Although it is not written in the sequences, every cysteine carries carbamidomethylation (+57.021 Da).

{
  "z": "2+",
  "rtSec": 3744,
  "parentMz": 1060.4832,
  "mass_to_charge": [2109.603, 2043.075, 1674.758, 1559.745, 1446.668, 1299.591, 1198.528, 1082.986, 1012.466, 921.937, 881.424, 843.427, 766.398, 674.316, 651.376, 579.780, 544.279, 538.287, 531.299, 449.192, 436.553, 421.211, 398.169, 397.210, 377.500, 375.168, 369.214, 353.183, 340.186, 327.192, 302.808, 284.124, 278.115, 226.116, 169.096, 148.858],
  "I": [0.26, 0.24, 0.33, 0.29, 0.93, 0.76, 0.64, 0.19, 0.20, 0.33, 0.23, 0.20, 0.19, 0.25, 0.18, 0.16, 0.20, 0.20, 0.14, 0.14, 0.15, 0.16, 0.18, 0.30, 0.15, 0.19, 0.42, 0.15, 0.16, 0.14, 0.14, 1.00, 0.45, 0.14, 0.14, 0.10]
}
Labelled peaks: 284.124 PAD internal; 1446.668 y12; 1299.591 y11; 1198.528 y10; 278.115 b2; 1674.758 y14; 921.937 y16²⁺; 397.210 PADI internal; 1559.745 y13; 674.316 b6; 881.424 y7; 544.279 PADIF internal; 538.287 y4; 1012.466 y8; 375.168 b3; 766.398 y6; 398.169 NPAD internal; 651.376 y5; 421.211 y3-H2O; 169.096 PA internal
Plausible peptides:
1) YNPADIFTGEMDDLVEYK (firm, 99%)
Modified residues: none | Calculated mass: 2118.9456 Da | Bonds covered: 12 of 17 | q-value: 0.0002 | Organism: Anaerostipes caccae

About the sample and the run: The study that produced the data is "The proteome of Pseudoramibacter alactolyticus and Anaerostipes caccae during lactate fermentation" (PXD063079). Organisms in this study: Anaerostipes caccae and Pseudoramibacter alactolyticus. The sample: material: cells; time: mid-exponential phase. Proteins were cut into peptides with trypsin. Acquired on Q Exactive with HCD.